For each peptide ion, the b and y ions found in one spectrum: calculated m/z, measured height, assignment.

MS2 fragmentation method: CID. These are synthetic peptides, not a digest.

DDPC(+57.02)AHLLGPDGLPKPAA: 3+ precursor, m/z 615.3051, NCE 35
(231.061 2) [b2],
(242.150 2) [y5 2+],
(258.145 8) [y3],
(327.203 2) [y7 2+],
(328.114 8) [b3],
(386.240 2) [y4],
(405.166 1) [b7 2+],
(433.243 32) [y9 2+],
(461.708 37) [b8 2+],
(461.753 37) [y10 2+],
(483.293 67) [y5],
(488.145 2) [b4],
(490.219 5) [b9 2+],
(518.295 5) [y11 2+],
(538.745 100) [b10 2+],
(559.182 5) [b5],
(574.837 4) [y12 2+],
(596.259 17) [b11 2+],
(596.377 17) [y6],
(624.769 7) [b12 2+],
(643.367 4) [y13 2+],
(653.398 10) [y7],
(678.885 6) [y14 2+],
(681.311 35) [b13 2+],
(696.241 3) [b6],
(758.901 6) [y15 2+],
(768.425 5) [y8],
(793.885 3) [b15 2+],
(807.427 35) [y16 2+],
(809.325 4) [b7],
(842.412 3) [b16 2+],
(865.478 6) [y9],
(877.930 6) [b17 2+],
(922.409 33) [b8],
(922.499 33) [y10],
(979.430 15) [b9],
(1035.583 1) [y11],
(1148.667 1) [y12],
(1191.510 1) [b11],
(1248.531 1) [b12],
(1356.763 1) [y14],
(1361.615 2) [b13]

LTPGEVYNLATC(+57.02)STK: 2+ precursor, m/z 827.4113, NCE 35
(248.160 1) [y2],
(312.192 1) [b3],
(335.193 1) [y3],
(369.213 1) [b4],
(495.223 1) [y4],
(498.256 1) [b5],
(529.253 1) [y9 2+],
(596.271 3) [y5],
(597.324 1) [b6],
(643.308 1) [y11 2+],
(667.308 3) [y6],
(671.819 1) [y12 2+],
(720.345 100) [y13 2+],
(760.388 1) [b7],
(770.869 2) [y14 2+],
(780.392 1) [y7],
(874.430 1) [b8],
(894.435 2) [y8],
(987.515 1) [b9],
(1057.498 4) [y9],
(1058.552 3) [b10],
(1156.567 2) [y10],
(1159.599 1) [b11],
(1285.609 1) [y11],
(1319.630 1) [b12],
(1342.631 1) [y12],
(1406.662 1) [b13],
(1439.683 2) [y13],
(1507.710 1) [b14]

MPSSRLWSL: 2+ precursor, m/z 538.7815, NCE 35
(219.134 11) [y2],
(229.101 5) [b2],
(280.136 1) [b5 2+],
(316.133 2) [b3],
(336.679 1) [b6 2+],
(381.219 1) [y6 2+],
(403.165 1) [b4],
(405.213 5) [y3],
(424.735 4) [y7 2+],
(429.718 9) [b7 2+],
(473.234 100) [b8 2+],
(473.261 100) [y8 2+],
(518.297 1) [y4],
(559.266 4) [b5],
(672.350 9) [b6],
(674.398 2) [y5],
(761.430 5) [y6],
(848.462 22) [y7],
(858.429 23) [b7],
(945.461 29) [b8],
(945.515 29) [y8]

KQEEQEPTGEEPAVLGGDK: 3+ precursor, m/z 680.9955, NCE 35
(245.137 1) [y5 2+],
(257.161 1) [b2],
(258.127 1) [b4 2+],
(262.140 1) [y2],
(319.161 2) [y3],
(322.156 1) [b5 2+],
(330.190 1) [y7 2+],
(376.183 18) [y4],
(378.716 41) [y8 2+],
(386.203 3) [b3],
(386.677 3) [b6 2+],
(435.204 2) [b7 2+],
(443.237 3) [y9 2+],
(485.727 5) [b8 2+],
(489.267 22) [y5],
(507.759 2) [y10 2+],
(514.238 12) [b9 2+],
(515.246 7) [b4],
(588.335 9) [y6],
(635.320 42) [y13 2+],
(643.281 80) [b11 2+],
(643.305 80) [b5],
(659.372 7) [y7],
(691.807 1) [b12 2+],
(699.841 8) [y14 2+],
(727.326 6) [b13 2+],
(756.425 100) [y8],
(763.870 2) [y15 2+],
(772.347 41) [b6],
(776.860 24) [b14 2+],
(828.392 2) [y16 2+],
(833.402 24) [b15 2+],
(861.913 5) [b16 2+],
(869.400 1) [b7],
(885.468 23) [y9],
(890.423 2) [b17 2+],
(892.913 2) [y17 2+],
(947.937 7) [b18 2+],
(956.942 1) [y18 2+],
(970.448 9) [b8],
(1014.510 6) [y10],
(1027.469 3) [b9],
(1071.532 6) [y11],
(1156.512 5) [b10],
(1172.579 2) [y12],
(1269.632 2) [y13],
(1285.554 11) [b11],
(1398.675 1) [y14],
(1453.644 1) [b13]

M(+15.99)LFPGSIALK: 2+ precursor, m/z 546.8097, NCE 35
(260.197 1) [y2],
(261.127 31) [b2],
(331.234 1) [y3],
(343.216 2) [y7 2+],
(408.195 58) [b3],
(416.750 3) [y8 2+],
(444.318 1) [y4],
(473.292 1) [y9 2+],
(505.248 1) [b4],
(531.350 1) [y5],
(562.269 1) [b5],
(588.372 2) [y6],
(649.301 1) [b6],
(685.424 100) [y7],
(762.385 1) [b7],
(832.493 41) [y8],
(833.423 14) [b8],
(945.577 1) [y9],
(946.507 2) [b9]

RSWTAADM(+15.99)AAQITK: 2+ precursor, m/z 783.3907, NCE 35
(244.140 3) [b2],
(248.160 20) [y2],
(361.245 32) [y3],
(394.688 2) [b7 2+],
(430.220 9) [b3],
(447.223 4) [y8 2+],
(468.206 29) [b8 2+],
(489.303 29) [y4],
(503.724 46) [b9 2+],
(531.267 28) [b4],
(539.243 47) [b10 2+],
(560.340 29) [y5],
(602.305 33) [b5],
(603.272 39) [b11 2+],
(631.377 24) [y6],
(659.814 57) [b12 2+],
(661.824 3) [y12 2+],
(673.342 40) [b6],
(705.340 2) [y13 2+],
(710.338 63) [b13 2+],
(778.413 3) [y7],
(788.369 68) [b7],
(893.440 20) [y8],
(935.404 30) [b8],
(964.477 17) [y9],
(1006.441 32) [b9],
(1035.514 15) [y10],
(1077.478 61) [b10],
(1136.562 4) [y11],
(1205.537 100) [b11],
(1318.621 73) [b12],
(1322.641 6) [y12],
(1409.673 3) [y13],
(1419.669 39) [b13]

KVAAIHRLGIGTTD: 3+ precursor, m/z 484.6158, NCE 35
(150.108 1) [b3 2+],
(228.171 2) [b2],
(235.092 41) [y2],
(242.168 3) [b5 2+],
(299.208 1) [b3],
(310.698 8) [b6 2+],
(336.140 3) [y3],
(370.245 2) [b4],
(388.748 17) [b7 2+],
(393.162 5) [y4],
(416.730 3) [y8 2+],
(445.290 13) [b8 2+],
(483.329 1) [b5],
(485.259 1) [y9 2+],
(506.246 4) [y5],
(530.343 39) [b10 2+],
(541.801 2) [y10 2+],
(558.854 43) [b11 2+],
(563.267 5) [y6],
(577.320 7) [y11 2+],
(609.378 89) [b12 2+],
(612.838 34) [y12 2+],
(620.388 7) [b6],
(659.901 100) [b13 2+],
(662.373 82) [y13 2+],
(676.351 11) [y7],
(776.489 1) [b7],
(832.452 12) [y8],
(889.573 1) [b8],
(946.594 1) [b9],
(969.511 2) [y9],
(1059.679 1) [b10],
(1082.595 1) [y10],
(1116.700 1) [b11],
(1153.632 1) [y11]

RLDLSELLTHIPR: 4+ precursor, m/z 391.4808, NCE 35
(175.119 1) [y1],
(193.113 1) [b3 2+],
(193.132 1) [y3 2+],
(208.459 1) [y5 3+],
(246.154 1) [y6 3+],
(249.655 2) [b4 2+],
(261.661 6) [y4 2+],
(270.192 9) [b2],
(272.172 9) [y2],
(283.848 15) [y7 3+],
(293.171 27) [b5 2+],
(312.185 14) [y5 2+],
(326.863 10) [y8 3+],
(355.873 36) [y9 3+],
(357.693 6) [b6 2+],
(368.727 35) [y6 2+],
(385.219 29) [b3],
(385.256 29) [y3],
(414.235 10) [b7 2+],
(425.269 83) [y7 2+],
(431.250 2) [b11 3+],
(463.601 1) [b12 3+],
(470.777 5) [b8 2+],
(489.790 100) [y8 2+],
(498.303 37) [b4],
(522.315 3) [y4],
(533.306 38) [y9 2+],
(585.336 7) [b5],
(589.830 1) [b10 2+],
(589.848 1) [y10 2+],
(623.362 1) [y5],
(647.362 1) [y11 2+],
(714.378 10) [b6],
(736.446 1) [y6],
(827.462 1) [b7]

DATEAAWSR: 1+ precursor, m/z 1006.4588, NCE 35
(288.119 1) [b3],
(417.162 1) [b4],
(448.230 2) [y3],
(488.199 2) [b5],
(519.267 2) [y4],
(559.236 3) [b6],
(590.305 29) [y5],
(719.347 2) [y6],
(745.315 2) [b7],
(820.395 3) [y7],
(832.347 1) [b8],
(891.432 100) [y8]